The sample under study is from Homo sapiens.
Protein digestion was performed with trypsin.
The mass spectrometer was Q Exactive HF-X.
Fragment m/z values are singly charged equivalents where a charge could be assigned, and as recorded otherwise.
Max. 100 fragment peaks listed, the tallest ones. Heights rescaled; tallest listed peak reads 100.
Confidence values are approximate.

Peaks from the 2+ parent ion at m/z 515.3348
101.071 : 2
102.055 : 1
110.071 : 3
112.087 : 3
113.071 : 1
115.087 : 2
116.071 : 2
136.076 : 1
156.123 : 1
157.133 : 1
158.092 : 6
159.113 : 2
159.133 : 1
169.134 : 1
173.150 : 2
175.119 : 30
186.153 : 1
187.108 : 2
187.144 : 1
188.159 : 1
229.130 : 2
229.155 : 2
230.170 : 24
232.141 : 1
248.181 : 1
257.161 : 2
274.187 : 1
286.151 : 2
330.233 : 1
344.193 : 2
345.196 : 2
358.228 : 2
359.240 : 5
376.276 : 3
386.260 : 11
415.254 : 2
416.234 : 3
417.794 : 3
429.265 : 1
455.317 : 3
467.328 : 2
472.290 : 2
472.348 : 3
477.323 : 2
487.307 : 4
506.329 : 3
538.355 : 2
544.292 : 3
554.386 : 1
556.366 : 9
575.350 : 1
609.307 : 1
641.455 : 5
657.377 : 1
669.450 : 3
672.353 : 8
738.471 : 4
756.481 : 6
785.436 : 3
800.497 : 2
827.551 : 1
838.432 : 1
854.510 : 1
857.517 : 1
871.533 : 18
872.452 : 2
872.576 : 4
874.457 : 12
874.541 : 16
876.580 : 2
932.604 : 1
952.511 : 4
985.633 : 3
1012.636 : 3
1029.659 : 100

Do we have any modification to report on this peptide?
The answer is yes: a TMT 6/10/11-plex tag on K2.

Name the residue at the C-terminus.
Arginine (R).

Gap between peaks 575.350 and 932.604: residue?
The difference is 357.254, which corresponds to lysine (K) with a TMT 6/10/11-plex tag, residue mass 357.258.

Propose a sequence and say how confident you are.
PK[+229.1629]TISVR, confident

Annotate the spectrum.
[(112.087, "imm(R-NH3)"), (158.092, "y1-NH3"), (175.119, "y1"), (230.170, "whole tag"), (257.161, "y2-NH3"), (274.187, "y2"), (344.193, "y3-NH3"), (455.317, "b2"), (506.329, "parent-H2O(2+)"), (538.355, "b3-H2O"), (556.366, "b3"), (575.350, "y5"), (641.455, "a4"), (669.450, "b4"), (738.471, "b5-H2O"), (756.481, "b5"), (932.604, "y6"), (1029.659, "parent")]

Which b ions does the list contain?
b2, b3, b4 and b5.

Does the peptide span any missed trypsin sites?
Cleavage was missed after K2, for a total of 1.

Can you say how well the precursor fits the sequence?
The m/z calculates to 515.3345, so the error is +0.5 ppm.